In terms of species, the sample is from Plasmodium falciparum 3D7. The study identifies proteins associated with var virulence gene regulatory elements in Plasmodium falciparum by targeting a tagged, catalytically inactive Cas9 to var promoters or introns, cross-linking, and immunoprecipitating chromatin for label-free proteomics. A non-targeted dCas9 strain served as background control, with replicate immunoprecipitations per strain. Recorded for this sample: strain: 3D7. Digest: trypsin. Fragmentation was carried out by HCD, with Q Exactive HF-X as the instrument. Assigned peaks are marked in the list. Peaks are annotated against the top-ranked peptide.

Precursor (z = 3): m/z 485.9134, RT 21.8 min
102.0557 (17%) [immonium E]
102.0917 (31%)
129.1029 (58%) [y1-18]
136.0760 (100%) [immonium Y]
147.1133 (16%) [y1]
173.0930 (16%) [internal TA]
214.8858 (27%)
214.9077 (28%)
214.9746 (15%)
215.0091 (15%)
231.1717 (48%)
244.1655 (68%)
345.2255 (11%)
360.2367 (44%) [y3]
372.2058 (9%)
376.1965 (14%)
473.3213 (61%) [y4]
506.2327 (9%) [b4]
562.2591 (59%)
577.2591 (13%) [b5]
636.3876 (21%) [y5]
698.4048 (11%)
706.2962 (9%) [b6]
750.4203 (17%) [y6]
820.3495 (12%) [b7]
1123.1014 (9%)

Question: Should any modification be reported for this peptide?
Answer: Yes, oxidation on M1.

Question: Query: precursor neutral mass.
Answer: 1454.718 Da, where the mass equals 3 times (m/z − 1.00728).

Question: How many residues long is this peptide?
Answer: Residues: 12.

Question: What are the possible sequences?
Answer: M(+15.99)KETAENYLGRK
Certainty: 0.99

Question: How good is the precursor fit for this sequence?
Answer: We calculate m/z 485.9135, so the error is -0.3 ppm.